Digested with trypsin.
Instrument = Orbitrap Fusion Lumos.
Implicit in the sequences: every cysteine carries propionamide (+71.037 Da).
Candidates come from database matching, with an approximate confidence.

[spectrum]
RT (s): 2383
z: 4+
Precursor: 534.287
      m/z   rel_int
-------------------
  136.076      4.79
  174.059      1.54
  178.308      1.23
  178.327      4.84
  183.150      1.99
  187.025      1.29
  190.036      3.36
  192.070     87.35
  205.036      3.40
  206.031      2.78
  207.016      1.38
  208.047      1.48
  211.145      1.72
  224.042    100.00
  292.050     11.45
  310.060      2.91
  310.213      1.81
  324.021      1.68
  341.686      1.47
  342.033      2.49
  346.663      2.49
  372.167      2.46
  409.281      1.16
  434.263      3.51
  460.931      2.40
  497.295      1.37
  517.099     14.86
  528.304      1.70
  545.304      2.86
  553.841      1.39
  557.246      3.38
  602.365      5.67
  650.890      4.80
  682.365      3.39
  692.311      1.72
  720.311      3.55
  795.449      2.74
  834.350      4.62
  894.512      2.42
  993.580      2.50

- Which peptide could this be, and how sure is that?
  YAHAGGYNPPIVVIHGNQVK
Estimated confidence: 0.99

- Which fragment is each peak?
  imm(Y) at 136.076; y6^2+ at 341.686; b3 at 372.167; y12^3+ at 434.263; y9^2+ at 497.295; y5 at 545.304; y10^2+ at 553.841; b6 at 557.246; y11^2+ at 602.365; y12^2+ at 650.890; y6 at 682.365; a7 at 692.311; b7 at 720.311; y7 at 795.449; b8 at 834.350; y8 at 894.512; y9 at 993.580